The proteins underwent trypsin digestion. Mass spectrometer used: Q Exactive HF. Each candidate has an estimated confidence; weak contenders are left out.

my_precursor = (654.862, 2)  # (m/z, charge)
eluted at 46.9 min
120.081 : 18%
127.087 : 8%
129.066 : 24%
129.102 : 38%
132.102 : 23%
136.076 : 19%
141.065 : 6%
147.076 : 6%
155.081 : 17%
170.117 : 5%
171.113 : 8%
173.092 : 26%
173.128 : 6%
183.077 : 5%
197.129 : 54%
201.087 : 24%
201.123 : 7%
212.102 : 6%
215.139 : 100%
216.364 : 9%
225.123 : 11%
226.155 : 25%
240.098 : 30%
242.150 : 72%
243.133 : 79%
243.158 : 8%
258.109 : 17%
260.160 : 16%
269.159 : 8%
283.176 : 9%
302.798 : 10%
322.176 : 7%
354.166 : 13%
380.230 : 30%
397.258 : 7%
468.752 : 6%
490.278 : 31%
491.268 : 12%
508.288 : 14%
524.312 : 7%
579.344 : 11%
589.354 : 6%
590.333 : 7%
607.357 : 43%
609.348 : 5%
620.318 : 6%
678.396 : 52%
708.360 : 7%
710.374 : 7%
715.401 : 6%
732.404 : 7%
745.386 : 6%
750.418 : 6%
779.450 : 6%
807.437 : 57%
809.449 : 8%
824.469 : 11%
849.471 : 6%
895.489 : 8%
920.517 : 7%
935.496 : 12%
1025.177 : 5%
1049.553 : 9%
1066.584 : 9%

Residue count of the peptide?
Peptide length = 12 residues.

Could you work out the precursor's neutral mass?
1307.709 Da [(m/z − 1.00728) × 2].

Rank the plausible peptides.
ELPGPKQVAEQL
Certainty: 99%

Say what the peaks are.
y1 132.102
y2 260.160
y10 1066.584
y11^2+ 590.333
b2 243.133
b7 750.418
b8 849.471
b9 920.517
b10 1049.553
y2-H2O 242.150
y8-NH3 895.489
b2-H2O 225.123
b3-H2O 322.176
b7-H2O 732.404
a2 215.139
internal GPK 283.176
internal PGPK 380.230
internal PGPKQ 508.288
internal PGPKQV 607.357

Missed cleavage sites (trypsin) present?
1, on the C-terminal side of K6.

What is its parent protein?
Uncharacterized protein (ALT_7902, A0AAN4TDK9, Aspergillus lentulus), residues 188 to 199 (other genes whose proteins hold it: 2).

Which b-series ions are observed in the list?
b2, b7, b8, b9 and b10.